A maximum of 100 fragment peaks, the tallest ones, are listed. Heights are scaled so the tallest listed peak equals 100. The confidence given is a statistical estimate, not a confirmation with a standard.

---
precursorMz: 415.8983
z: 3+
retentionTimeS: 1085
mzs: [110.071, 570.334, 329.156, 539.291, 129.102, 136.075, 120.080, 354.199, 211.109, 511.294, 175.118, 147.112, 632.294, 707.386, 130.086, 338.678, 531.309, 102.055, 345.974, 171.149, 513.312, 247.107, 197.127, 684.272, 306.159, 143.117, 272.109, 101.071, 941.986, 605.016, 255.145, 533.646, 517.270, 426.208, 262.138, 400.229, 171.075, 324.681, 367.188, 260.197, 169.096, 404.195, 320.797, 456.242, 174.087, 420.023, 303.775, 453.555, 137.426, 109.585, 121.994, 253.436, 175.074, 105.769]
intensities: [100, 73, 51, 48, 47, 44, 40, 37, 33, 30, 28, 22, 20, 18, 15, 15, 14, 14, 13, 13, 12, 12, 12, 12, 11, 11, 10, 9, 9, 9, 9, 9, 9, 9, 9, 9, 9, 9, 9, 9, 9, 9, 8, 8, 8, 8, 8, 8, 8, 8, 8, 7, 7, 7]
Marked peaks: 101.071 is imm Q; 110.071 is imm H; 255.145 is y2-NH3; 329.156 is b3; 338.678 is b6^2+; 354.199 is y6^2+; 367.188 is b7^2+; 400.229 is y3; 426.208 is b4; 511.294 is a5; 513.312 is y4; 539.291 is b5; 570.334 is y5; 707.386 is y6
Suggested sequence: GRDPLHGIQRP
Match confidence: high, 99%
PTMs: none; Matched intensity: 44%; Bonds covered: 6 of 10; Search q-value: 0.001; Precursor neutral mass: 1244.673 Da; Cleavage: one end was not made by the enzyme

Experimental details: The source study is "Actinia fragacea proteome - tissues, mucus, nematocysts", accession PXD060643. Source organism: Actinia fragacea. Recorded for this sample: extract: SDT buffer protein extract, trypsin digest. The digesting enzyme was trypsin. Fragmentation was carried out by HCD, with Q Exactive HF as the instrument.